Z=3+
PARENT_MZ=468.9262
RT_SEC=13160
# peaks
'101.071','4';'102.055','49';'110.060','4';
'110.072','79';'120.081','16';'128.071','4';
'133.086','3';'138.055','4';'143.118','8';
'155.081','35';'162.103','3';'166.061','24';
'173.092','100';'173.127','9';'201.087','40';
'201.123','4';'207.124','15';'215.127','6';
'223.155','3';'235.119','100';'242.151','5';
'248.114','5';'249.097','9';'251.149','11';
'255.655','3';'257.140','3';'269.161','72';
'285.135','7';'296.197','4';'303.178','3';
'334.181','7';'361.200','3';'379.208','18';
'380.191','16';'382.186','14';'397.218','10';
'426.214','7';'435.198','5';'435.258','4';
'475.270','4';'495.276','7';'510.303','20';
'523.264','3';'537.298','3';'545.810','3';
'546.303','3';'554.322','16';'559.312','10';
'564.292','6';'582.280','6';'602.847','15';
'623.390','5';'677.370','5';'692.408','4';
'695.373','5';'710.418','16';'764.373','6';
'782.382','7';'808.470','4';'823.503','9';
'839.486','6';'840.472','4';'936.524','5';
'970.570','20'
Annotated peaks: 101.071 is imm. Q | 102.055 is imm. E | 110.072 is imm. H | 120.081 is imm. F | 173.092 is a2+ | 173.127 is int LS-CO | 201.087 is b2+ | 201.123 is int LS | 207.124 is int PH-CO | 235.119 is int PH | 242.151 is int LQ | 251.149 is y2-H2O+ | 255.655 is y4++ | 257.140 is int HF-CO | 269.161 is y2+ | 285.135 is int HF | 379.208 is y3-H2O+ | 380.191 is y3-NH3+ | 382.186 is int PHF | 397.218 is y3+ | 435.198 is b4+ | 510.303 is y4+ | 545.810 is y9-NH3++ | 554.322 is y9++ | 602.847 is y10++ | 623.390 is y5+ | 692.408 is y6-H2O+ | 710.418 is y6+ | 764.373 is b7-H2O+ | 782.382 is b7+ | 823.503 is y7+ | 970.570 is y8+
Sequence: AEPHFLSILQHL, very strong, 99%
Modified residues: none
Chemical formula: C66H101N17O17
Theoretical neutral mass: 1403.7561 Da
Precursor mass error: +0.5 ppm
Species: Homo sapiens
Neutral mass: 1403.757 Da
Residues whose order the peaks leave open: A1-E2, H11-L12

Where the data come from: Organism: Homo sapiens. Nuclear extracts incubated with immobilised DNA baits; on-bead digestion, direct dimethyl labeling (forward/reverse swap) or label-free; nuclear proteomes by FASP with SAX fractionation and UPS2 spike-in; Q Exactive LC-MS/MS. Experimental condition: material: peripheral blood mononuclear cell nuclear extract; treatment: none (nuclear proteome); extract: nuclear extract, FASP digest; method: label-free, SAX fractionation; fraction: SAX pH 5. The spectra were recorded with HCD fragmentation.